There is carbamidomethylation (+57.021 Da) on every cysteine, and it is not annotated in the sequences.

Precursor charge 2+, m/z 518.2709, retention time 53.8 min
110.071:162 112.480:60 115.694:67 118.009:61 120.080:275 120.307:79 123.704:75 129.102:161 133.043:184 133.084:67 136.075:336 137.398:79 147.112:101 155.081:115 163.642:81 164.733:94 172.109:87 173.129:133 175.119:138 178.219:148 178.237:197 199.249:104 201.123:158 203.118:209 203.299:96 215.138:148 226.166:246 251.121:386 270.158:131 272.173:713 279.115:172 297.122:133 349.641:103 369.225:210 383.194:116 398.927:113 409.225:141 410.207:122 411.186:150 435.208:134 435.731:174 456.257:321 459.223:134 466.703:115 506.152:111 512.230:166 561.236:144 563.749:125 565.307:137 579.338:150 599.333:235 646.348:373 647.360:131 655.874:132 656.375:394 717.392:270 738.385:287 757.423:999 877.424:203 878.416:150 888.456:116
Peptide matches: {"FMTSLSPPR": 0.99}
Molecular formula: C46H74N12O13S; Error: +5.2 ppm; Matched intensity: 35%; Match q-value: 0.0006; Observed mass: 1034.527 Da; Residues the ladder does not order: S4-L5
Fragment assignments: 757.423 is y7 | 272.173 is y2 | 656.375 is y6 | 251.121 is a2 | 456.257 is y4 | 120.080 is imm. F | 369.225 is y3 | 435.731 is y8-H2O(2+) | 279.115 is b2 | 175.119 is y1 | 888.456 is y8

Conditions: The proteins were cleaved with trypsin. The peptide ions were fragmented by HCD; the mass spectrometer was Orbitrap Fusion Lumos.